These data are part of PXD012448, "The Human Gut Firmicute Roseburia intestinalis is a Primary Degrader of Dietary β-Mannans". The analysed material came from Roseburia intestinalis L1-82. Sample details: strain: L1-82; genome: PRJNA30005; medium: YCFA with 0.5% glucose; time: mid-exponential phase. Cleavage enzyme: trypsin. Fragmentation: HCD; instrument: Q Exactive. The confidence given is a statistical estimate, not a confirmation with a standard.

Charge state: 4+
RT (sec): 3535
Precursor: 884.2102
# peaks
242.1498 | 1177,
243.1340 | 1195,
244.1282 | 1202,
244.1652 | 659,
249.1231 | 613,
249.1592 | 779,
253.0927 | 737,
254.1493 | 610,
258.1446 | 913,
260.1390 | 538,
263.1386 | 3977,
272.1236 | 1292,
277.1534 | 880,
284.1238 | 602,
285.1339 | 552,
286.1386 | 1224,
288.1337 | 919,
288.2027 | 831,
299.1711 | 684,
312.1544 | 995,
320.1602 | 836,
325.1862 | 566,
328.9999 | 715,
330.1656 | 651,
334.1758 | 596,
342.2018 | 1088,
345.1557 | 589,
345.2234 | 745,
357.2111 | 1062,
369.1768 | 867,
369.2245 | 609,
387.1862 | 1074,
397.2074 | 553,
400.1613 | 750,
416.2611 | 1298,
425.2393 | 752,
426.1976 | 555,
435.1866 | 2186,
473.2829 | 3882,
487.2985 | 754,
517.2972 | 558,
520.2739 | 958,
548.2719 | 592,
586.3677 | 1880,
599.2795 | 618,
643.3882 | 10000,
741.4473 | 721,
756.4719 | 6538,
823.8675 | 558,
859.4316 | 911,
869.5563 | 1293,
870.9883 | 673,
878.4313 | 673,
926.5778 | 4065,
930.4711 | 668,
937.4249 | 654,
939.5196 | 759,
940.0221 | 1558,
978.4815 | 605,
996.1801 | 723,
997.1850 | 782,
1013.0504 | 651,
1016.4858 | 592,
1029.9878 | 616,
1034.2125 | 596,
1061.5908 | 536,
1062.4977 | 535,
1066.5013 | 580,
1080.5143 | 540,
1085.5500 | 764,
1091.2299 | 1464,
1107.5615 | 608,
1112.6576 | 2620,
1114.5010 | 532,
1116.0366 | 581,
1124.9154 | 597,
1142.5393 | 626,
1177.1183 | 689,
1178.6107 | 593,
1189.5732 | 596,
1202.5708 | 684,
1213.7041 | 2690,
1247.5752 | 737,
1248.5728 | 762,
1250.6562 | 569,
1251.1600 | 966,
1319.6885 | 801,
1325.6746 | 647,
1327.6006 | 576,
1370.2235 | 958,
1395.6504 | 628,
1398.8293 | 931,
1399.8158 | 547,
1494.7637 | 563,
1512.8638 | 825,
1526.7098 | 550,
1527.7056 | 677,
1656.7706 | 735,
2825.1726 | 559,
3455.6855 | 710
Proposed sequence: YVGDITFTHFDNVFHDLNGKTWGIIGLGAIGR
Certainty: 99%
Close rivals: n/a
Modified residues: none | Chemical formula: C164H241N43O45 | Error: +6.4 ppm | Share of listed intensity explained: 63% | Protein: 2-hydroxyacid dehydrogenase (RIL182_03863, A0AAQ2UFW5)
Explained peaks: 242.15 -> internal-LGA, 249.12 -> internal-TF, 253.09 -> internal-HD, 260.14 -> internal-TW-CO, 263.14 -> b_2, 272.12 -> internal-VGD, 285.13 -> internal-HF, 286.14 -> internal-GDI, 288.13 -> internal-TW, 299.17 -> internal-GLGA, 312.15 -> internal-DIT-H2O, 320.16 -> b_3, 330.17 -> internal-DIT, 345.16 -> internal-TWG, 345.22 -> y_3, 387.19 -> internal-GDIT, 400.16 -> internal-HFD, 416.26 -> y_4, 435.19 -> b_4, 473.28 -> y_5, 520.27 -> a_5, 548.27 -> b_5, 586.37 -> y_6, 643.39 -> y_7, 756.47 -> y_8, 869.56 -> y_9, 870.99 -> y_17(2+), 926.58 -> y_10, 939.52 -> y_18(2+), 940.02 -> y_18(2+) isotope, 996.18 -> y_27(3+), 1013.05 -> y_19(2+), 1016.49 -> b_9-H2O, 1091.23 -> y_30(3+), 1112.66 -> y_11, 1177.12 -> y_22(2+), 1178.61 -> parent(3+), 1202.57 -> b_21-H2O(2+), 1213.70 -> y_12, 1250.66 -> y_23(2+), 1251.16 -> y_23(2+) isotope, 1398.83 -> y_14, 1512.86 -> y_15, 1656.77 -> b_14